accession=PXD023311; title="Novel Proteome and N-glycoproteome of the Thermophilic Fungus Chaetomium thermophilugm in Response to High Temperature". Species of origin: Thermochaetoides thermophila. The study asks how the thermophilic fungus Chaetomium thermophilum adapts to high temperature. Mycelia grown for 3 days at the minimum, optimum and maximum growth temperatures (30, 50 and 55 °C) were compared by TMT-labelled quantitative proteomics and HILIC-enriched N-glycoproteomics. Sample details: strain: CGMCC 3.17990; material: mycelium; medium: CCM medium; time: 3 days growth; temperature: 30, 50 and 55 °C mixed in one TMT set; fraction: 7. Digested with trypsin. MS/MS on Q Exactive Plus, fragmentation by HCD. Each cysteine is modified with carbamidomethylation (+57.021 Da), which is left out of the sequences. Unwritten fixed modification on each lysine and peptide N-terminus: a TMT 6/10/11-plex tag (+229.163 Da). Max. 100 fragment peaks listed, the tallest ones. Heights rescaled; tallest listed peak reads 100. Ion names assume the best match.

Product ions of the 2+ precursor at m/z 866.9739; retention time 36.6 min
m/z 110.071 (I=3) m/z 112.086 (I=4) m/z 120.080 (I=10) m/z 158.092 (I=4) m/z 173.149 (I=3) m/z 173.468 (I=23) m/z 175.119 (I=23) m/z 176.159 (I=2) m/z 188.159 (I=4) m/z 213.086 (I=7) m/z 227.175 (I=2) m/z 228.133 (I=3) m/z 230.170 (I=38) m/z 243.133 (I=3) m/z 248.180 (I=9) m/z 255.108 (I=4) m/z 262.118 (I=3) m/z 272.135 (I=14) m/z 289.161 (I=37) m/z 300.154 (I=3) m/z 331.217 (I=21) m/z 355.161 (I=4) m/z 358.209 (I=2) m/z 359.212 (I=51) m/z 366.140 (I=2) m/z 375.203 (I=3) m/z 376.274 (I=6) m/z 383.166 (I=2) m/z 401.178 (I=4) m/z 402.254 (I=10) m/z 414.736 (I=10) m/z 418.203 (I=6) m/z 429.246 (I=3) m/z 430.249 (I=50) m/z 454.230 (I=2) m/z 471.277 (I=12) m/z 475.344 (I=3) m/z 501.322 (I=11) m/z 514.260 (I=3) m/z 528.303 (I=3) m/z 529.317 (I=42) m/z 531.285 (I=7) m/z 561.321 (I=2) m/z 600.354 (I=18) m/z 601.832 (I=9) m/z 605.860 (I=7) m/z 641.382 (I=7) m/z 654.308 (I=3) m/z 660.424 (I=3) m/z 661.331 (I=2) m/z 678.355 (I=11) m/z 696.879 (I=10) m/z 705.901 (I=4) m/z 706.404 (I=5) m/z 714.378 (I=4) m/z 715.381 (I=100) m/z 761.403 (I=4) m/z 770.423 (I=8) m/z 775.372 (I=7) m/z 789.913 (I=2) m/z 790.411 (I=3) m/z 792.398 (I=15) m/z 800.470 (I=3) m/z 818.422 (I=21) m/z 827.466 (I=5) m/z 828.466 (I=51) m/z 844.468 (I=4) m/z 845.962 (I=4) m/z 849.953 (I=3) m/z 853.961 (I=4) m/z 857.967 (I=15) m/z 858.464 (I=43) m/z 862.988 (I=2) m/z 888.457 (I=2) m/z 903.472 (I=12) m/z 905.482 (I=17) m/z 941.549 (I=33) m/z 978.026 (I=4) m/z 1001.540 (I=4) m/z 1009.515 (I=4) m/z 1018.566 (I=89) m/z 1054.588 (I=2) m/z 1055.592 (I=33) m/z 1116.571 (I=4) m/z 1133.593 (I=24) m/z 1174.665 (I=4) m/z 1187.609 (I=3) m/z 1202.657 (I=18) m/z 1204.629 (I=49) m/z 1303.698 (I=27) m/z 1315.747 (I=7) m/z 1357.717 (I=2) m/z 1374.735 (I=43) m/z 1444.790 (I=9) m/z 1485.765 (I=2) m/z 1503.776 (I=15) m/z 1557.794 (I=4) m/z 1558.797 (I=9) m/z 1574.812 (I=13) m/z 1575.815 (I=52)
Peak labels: y1 +R at 175.119; y2 +N at 289.161; y3 +E at 418.203; y4 +L at 531.285; y5 +F at 678.355; y6 +N at 792.398; y7 +L at 905.482; y8 +L at 1018.566; y9 +D at 1133.593; y10 +A at 1204.629; y11 +V at 1303.698; y12 +A at 1374.735; b1 +E at 359.212; b2 +A at 430.249; b3 +V at 529.317; b4 +A at 600.354; b5 +D at 715.381; b6 +L at 828.466; b7 +L at 941.549; b8 +N at 1055.592; b9 +F at 1202.657; b10 +L at 1315.747; b11 +E at 1444.790; y1-NH3 at 158.092; y2-NH3 at 272.135; y3-NH3 at 401.178; y4-NH3 at 514.260; y5-NH3 at 661.331; y6-NH3 at 775.372; y7-NH3 at 888.457; y8-NH3 at 1001.540; y9-NH3 at 1116.571; y10-NH3 at 1187.609; y12-NH3 at 1357.717; a1 at 331.217; a2 at 402.254; a3 at 501.322; a6 at 800.470; a9 at 1174.665; p-H2O^2 at 857.967; p-NH3^2 at 858.464; internal LL at 227.175; internal LN at 228.133; internal LE at 243.133; internal NF at 262.118; internal ADL at 300.154; internal LNF at 375.203; R-NH3 immonium at 112.086; F immonium at 120.080; whole tag at 230.170
Plausible peptides:
1) EAVADLLNFLENR	very high
Modified residues: only the fixed ones
Molecular formula: C74[13C]4H126N19[15N]O24
Calculated monoisotopic mass: 1731.9358 Da
Precursor mass error: -1.5 ppm
Share of listed intensity explained: 75%
Cleavages seen: 12 of 12
Organism: Chaetomium thermophilum
Neutral mass: 1731.933 Da